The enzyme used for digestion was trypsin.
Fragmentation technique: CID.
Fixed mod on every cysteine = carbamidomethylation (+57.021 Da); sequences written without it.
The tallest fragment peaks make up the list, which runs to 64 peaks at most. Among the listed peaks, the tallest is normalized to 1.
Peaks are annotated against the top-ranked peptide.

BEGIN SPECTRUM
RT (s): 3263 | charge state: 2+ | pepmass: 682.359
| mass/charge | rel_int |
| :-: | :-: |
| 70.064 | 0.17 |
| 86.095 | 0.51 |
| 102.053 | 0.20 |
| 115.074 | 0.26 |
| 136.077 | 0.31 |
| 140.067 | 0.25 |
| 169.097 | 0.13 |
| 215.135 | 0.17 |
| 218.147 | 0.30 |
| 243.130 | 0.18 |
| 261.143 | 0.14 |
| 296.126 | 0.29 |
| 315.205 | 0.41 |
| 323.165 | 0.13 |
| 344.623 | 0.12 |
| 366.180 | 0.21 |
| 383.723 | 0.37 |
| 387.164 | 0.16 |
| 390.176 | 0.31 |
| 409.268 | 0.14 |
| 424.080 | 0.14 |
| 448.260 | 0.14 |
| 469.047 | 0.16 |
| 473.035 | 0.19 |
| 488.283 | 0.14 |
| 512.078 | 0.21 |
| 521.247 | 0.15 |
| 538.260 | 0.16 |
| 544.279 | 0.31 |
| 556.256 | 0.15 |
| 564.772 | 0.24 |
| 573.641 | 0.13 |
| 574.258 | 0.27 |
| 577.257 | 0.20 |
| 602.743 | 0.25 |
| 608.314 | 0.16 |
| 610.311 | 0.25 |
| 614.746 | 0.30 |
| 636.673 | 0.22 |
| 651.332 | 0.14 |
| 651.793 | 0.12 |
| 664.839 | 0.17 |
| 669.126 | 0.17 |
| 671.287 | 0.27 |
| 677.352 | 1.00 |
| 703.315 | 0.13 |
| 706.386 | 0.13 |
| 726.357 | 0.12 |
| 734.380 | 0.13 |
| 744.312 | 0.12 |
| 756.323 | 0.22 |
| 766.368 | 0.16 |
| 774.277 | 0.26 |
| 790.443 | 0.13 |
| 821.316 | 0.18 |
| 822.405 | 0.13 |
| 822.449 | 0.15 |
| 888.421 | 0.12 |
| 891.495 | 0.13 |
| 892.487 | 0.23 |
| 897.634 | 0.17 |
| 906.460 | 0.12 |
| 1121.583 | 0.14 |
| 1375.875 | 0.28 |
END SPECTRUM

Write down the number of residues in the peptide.
Residues: 13.

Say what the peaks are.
[(218.15, "y2 +AK"), (315.21, "y3 +P"), (677.35, "y7"), (790.44, "y8 +L"), (891.50, "y9 +T"), (1121.58, "y11 +ET"), (243.13, "b2 +EL"), (556.26, "b5-18"), (726.36, "b7-18"), (102.05, "a1"), (215.14, "a2"), (70.06, "P immonium"), (86.10, "L/I immonium"), (136.08, "Y immonium")]

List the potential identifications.
ELETTLGAYAPAK (prob. 99%)

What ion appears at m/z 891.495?
The peak at m/z 891.495 is the ion y9, which here means the last 9 residues (TLGAYAPAK), charge 1+.

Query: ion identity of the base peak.
The signal at m/z 677.352 is annotated y7: the last 7 residues (GAYAPAK), charge 1+.

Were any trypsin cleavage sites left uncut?
No site was missed.

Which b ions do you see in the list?
b2.